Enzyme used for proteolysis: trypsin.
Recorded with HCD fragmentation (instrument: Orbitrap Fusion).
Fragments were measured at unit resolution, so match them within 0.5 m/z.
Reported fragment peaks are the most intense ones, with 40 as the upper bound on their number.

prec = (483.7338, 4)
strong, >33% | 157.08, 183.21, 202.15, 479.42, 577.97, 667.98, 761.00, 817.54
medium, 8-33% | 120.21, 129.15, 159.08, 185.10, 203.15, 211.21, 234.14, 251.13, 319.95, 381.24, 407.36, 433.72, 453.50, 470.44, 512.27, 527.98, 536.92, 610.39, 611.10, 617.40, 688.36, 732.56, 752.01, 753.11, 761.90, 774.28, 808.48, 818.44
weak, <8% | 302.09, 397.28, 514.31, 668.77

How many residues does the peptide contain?
Length: 16 residues.

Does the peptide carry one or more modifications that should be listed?
No modifications to list.

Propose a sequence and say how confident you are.
1) SNPLGEDFDYRKEFSK	99%

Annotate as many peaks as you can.
y12 2+ 761.00
y13 2+ 817.54
b2 202.15
y14 3+ 577.97
y10 2+ 667.98
y8 2+ 536.92
b2-NH3 185.10
y9 2+ 610.39
y12-H2O 2+ 752.01
y1-H2O 129.15
imm(F) 120.21
y5 2+ 319.95
y2 234.14
y9 3+ 407.36
y8-H2O 2+ 527.98
y3 381.24
y13-H2O 2+ 808.48
y11 2+ 732.56

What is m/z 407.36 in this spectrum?
The identity of the m/z 407.36 peak is y9 3+: the last 9 residues (FDYRKEFSK), charge 3+.

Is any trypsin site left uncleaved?
It contains 2, located after R11 and K12.